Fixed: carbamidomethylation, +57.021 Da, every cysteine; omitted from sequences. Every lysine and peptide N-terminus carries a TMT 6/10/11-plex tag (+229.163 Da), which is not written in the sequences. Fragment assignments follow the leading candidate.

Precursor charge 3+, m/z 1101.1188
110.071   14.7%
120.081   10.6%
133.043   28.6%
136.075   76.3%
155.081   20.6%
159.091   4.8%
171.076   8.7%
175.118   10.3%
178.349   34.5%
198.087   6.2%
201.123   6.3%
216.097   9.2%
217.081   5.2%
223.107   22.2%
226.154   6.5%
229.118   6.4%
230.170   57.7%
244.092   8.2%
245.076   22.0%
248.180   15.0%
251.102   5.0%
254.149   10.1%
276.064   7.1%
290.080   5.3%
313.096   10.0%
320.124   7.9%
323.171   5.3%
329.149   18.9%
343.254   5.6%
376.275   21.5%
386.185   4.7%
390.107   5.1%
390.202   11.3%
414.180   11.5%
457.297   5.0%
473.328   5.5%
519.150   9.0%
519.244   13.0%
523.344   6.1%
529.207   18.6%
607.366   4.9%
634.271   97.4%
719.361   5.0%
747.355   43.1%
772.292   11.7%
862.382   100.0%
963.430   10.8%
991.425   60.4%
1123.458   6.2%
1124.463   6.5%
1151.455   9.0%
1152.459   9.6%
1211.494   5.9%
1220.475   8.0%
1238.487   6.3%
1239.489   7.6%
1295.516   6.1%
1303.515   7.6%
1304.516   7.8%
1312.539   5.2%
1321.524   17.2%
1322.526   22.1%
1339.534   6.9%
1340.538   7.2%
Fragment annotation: 329.149 is y2 +YF | 390.202 is b1 +C | 519.244 is b2 +E | 634.271 is b3 +D | 747.355 is b4 +I | 862.382 is b5 +D | 991.425 is b6 +E | 1151.455 is b7 +C | 1238.487 is b8 +S | 1339.534 is b9 +T | 1304.516 is y12-NH3 | 1220.475 is b8-H2O | 719.361 is a4 | 963.430 is a6 | 1123.458 is a7 | 155.081 is internal-PG | 198.087 is internal-TN-H2O | 201.123 is internal-TV | 216.097 is internal-TN | 217.081 is internal-ED-CO | 223.107 is internal-SY-CO | 229.118 is internal-DI | 244.092 is internal-GGE | 245.076 is internal-ED | 251.102 is internal-SY | 254.149 is internal-PGV | 276.064 is internal-CD | 290.080 is internal-EC | 390.107 is internal-CDGG | 414.180 is internal-PGVC | 529.207 is internal-PGVCD | 120.081 is imm. F | 133.043 is imm. C(cam) | 136.075 is imm. Y | 230.170 is whole tag | 1124.463 is a7 isotope | 1152.459 is b7 isotope | 1239.489 is b8 isotope | 1340.538 is b9 isotope
Peptide call: CEDIDECSTIPGVCDGGECTNTVSSYF, 90%
Formula: C131[13C]4H206N33[15N]O54S4; Intensity explained: 75%; Backbone bonds with an ion: 10 of 26; Organism: Mus musculus; Precursor neutral mass: 3300.335 Da

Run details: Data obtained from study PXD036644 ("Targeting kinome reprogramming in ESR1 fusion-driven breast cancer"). Organisms in this study: Homo sapiens and Mus musculus. Sample conditions: material: patient-derived xenograft tumor; clinical group: ER-positive breast cancer; fraction: 05. Cleavage enzyme: trypsin. MS/MS on LTQ Orbitrap, fragmentation by HCD.